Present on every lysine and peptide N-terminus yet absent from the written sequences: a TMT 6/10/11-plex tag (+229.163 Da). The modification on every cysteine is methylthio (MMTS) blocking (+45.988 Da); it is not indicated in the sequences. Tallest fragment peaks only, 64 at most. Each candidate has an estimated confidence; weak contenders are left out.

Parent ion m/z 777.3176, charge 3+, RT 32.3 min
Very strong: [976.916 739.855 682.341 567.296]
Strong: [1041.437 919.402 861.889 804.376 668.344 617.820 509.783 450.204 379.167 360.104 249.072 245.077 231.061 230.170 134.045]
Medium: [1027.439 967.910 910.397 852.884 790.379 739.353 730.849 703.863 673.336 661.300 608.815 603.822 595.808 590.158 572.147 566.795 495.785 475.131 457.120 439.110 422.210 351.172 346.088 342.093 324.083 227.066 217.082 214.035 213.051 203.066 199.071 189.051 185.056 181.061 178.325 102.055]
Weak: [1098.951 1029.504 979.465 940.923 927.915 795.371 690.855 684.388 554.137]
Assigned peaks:
- 134.045: y1
- 249.072: y2
- 379.167: b1
- 450.204: b2
- 661.300: b4
- 509.783: b5 2+
- 567.296: b6 2+
- 617.820: b7 2+
- 682.341: b8 2+
- 739.855: b9 2+
- 804.376: b10 2+
- 861.889: b11 2+
- 919.402: b12 2+
- 976.916: b13 2+
- 1041.437: b14 2+
- 1098.951: b15 2+
- 231.061: y2-H2O
- 360.104: y3-H2O
- 475.131: y4-H2O
- 590.158: y5-H2O
- 608.815: b7-H2O 2+
- 673.336: b8-H2O 2+
- 730.849: b9-H2O 2+
- 795.371: b10-H2O 2+
- 852.884: b11-H2O 2+
- 910.397: b12-H2O 2+
- 967.910: b13-H2O 2+
- 351.172: a1
- 422.210: a2
- 199.071: int. DT-H2O
- 217.082: int. DT
- 227.066: int. ED-H2O
- 245.077: int. ED
- 346.088: int. DDD
- 684.388: int. PNKD
- 102.055: immonium E
- 230.170: cleaved tag
Possible sequences: {"CAPNKDTEDEDDDEDD": "99%"}
Molecular formula: C85[13C]8H142N20[15N]2O43S2
Precursor mass error: +2.5 ppm
Bond coverage: 14 of 15
Measured neutral mass: 2328.931 Da
Stretches of unproven order: P3-N4

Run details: The sample comes from Mus musculus. Sample details: strain: C57BL/6J; material: quadriceps muscle; extract: TiO2 phosphopeptide enrichment (acetyl-lysine flow-through); sex: male; mixed groups: young, aged, aged + Corylin, pooled reference. Enzyme used for proteolysis: trypsin. Which instrument? Orbitrap Fusion Lumos.